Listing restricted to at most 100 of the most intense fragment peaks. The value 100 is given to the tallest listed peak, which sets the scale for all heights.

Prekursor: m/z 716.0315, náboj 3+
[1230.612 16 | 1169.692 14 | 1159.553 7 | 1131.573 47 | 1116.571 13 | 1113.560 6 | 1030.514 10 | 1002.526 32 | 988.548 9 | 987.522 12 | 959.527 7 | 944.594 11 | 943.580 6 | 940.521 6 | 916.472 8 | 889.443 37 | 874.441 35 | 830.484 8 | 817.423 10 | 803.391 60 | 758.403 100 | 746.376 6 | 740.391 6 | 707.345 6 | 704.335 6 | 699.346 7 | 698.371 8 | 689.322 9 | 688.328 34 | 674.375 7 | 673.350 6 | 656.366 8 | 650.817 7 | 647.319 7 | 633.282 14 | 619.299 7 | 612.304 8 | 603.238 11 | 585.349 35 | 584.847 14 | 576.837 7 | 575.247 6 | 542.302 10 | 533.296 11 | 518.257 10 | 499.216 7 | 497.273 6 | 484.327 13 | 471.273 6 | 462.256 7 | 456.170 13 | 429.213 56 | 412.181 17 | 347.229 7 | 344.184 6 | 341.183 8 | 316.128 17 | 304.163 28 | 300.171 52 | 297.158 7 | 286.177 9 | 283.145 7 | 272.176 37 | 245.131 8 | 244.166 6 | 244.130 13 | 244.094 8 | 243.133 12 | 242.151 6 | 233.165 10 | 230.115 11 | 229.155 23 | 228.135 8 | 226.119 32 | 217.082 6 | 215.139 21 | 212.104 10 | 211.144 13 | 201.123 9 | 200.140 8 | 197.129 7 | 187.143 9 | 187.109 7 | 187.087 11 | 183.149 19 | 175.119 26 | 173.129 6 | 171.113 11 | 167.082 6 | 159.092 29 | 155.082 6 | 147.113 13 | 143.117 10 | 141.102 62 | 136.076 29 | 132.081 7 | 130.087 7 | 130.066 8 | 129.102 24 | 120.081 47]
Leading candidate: RPYTEGLGLENIGLDVDER [very high, 99%]
PTMs: none; Chemical formula: C92H148N26O33; Precursor mass error: +1.1 ppm; Cleavages seen: 13 of 18; Protein: Dihydrolipoyl dehydrogenase (LPD1, A0ABP0E198); Location: 310-328; Observed mass: 2145.073 Da; Residues whose order the peaks leave open: R1-E5, V16-D17
Ions assigned:
  136.08 Imm-Y
  175.12 y1
  228.14 int(GLG)
  304.16 y2
  429.21 b8-NH3^2
  518.26 y4
  633.28 y5
  647.32 b5
  704.34 b6
  746.38 y6
  803.39 y7
  817.42 b7
  874.44 b8
  916.47 y8
  959.53 a9
  987.52 b9
  1030.51 y9
  1116.57 b10
  1159.55 y10
  1230.61 b11
Looks chimeric with: IWELMPQADSIK (2+), giving y1 147.11, b2 300.17, y3 347.23, y4 462.26, y5 533.30, b4 542.30, y7 758.40, y8 889.44, y9 1002.53, y10 1131.57

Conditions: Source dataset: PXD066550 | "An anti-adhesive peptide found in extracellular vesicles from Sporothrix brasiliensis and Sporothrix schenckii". The analysed material came from Sporothrix sp. The proteins underwent trypsin digestion. Instrument: Orbitrap Exploris 480; fragmentation: HCD.